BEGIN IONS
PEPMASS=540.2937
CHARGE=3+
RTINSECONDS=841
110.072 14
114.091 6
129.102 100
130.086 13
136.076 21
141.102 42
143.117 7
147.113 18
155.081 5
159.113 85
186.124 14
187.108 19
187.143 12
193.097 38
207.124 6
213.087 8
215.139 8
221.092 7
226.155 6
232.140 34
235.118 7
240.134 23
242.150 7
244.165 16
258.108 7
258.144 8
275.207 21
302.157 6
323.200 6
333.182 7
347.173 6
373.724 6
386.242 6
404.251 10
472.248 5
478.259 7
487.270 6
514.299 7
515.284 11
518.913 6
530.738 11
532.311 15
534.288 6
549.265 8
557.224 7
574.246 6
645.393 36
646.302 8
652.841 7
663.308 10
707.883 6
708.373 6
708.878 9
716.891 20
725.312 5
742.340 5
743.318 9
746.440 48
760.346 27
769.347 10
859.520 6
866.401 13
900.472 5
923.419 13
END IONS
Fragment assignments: 129.102 is y1-H2O, 130.086 is y1-NH3, 147.113 is y1, 159.113 is a2, 187.108 is b2, 187.143 is LT-CO internal, 215.139 is LT internal, 242.150 is LQ internal, 258.108 is QE internal, 258.144 is y4-NH3++, 275.207 is y2, 323.200 is y5++, 373.724 is y6++, 386.242 is y3-H2O, 404.251 is y3, 478.259 is y12+++, 514.299 is y4-H2O, 515.284 is y4-NH3, 532.311 is y4, 534.288 is p-H2O+++, 645.393 is y5, 646.302 is b6, 652.841 is y11++, 707.883 is y12-H2O++, 708.373 is y12-NH3++, 708.878 is y12-NH3++ isotope, 716.891 is y12++, 742.340 is b7-H2O, 743.318 is b7-NH3, 746.440 is y6, 760.346 is b7, 859.520 is y7
Interpretation: SVKEDSNLTLQEKK
Reliability: 99%
Chemical formula: C68H119N19O26; Bond coverage: 10 of 13; Organism: Homo sapiens; Order not shown by the fragments: S1-V2, E4-S6

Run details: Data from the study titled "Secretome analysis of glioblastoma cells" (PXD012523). Source organism: Homo sapiens. Sample details: strain: LN308 glioblastoma cell line; material: conditioned medium (secretome); medium: serum-free DMEM; extract: ethanol-precipitated proteins, tryptic digest. Protease for the digest: trypsin. The fragmentation method was HCD, and the measurements were made on Q Exactive.